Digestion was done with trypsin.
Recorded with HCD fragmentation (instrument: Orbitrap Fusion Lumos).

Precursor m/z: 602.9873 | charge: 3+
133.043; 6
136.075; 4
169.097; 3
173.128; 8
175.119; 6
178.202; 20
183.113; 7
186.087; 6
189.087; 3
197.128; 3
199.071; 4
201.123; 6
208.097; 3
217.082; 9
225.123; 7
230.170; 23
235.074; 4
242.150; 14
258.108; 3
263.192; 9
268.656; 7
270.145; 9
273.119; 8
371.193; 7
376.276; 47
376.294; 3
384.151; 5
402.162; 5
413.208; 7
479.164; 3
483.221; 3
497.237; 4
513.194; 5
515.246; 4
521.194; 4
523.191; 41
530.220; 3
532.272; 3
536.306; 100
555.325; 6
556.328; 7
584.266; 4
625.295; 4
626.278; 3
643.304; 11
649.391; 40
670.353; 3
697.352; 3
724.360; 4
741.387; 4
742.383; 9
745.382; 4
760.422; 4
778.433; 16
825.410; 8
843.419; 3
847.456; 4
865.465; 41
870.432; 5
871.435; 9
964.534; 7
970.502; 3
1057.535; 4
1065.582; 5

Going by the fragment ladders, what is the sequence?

Taking the precursor at m/z 602.9873 with its charge of 3+, we get a neutral mass of 1805.940 Da.

The y series goes from the C-terminus, and its starting value is water plus a proton (19.018):
y1 376.276: +357.258 = K(+229.16)
y2 536.306: +160.030 = C(+57.02)
y3 649.391: +113.085 = L/I
y4 778.433: +129.042 = E
y5 865.465: +87.032 = S
y6 964.534: +99.069 = V
y7 1065.582: +101.048 = T
Delta (MH+ - last y): 741.37 = unidentified residues

b series read N-terminus first; origin at a proton (1.007):
b2 242.150: +241.143 = a mass that would fit L/I + Q
b3 371.193: +129.043 = E
b5 515.246: +144.053 = a mass that would fit G + S
b6 643.304: +128.058 = Q
b8 843.419: +200.115 = a mass that would fit L/I + S, or T + V

b 643.304 plus y 1065.582 differs from the neutral mass plus two protons by 99.07 = V

These steps get as far as <241.143>E<144.053>QVTVSELC(+57.02)K(+229.16), leaving the gaps open. Each L may be isoleucine.

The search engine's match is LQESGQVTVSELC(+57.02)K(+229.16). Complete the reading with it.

- LQ: calculated 241.143, observed 241.143
- SG: calculated 144.053, observed 144.053
Its calculated mass is 1805.940 Da, and the precursor gives 1805.940.

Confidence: 0.99
Ions assigned:
133.043,Imm-C(cam)
173.128,VT-CO internal
183.113,VT-H2O internal
186.087,GQ internal
189.087,ES-CO internal
199.071,ES-H2O internal
201.123,VT internal
217.082,ES internal
225.123,b2-NH3
230.170,intact tag
242.150,b2
258.108,QE internal
268.656,y2 2+
273.119,SGQ internal
371.193,b3
376.276,y1
402.162,QESG internal
497.237,b5-H2O
515.246,b5
536.306,y2
625.295,b6-H2O
626.278,b6-NH3
643.304,b6
649.391,y3
724.360,b7-H2O
760.422,y4-H2O
778.433,y4
825.410,b8-H2O
843.419,b8
847.456,y5-H2O
865.465,y5
964.534,y6
1065.582,y7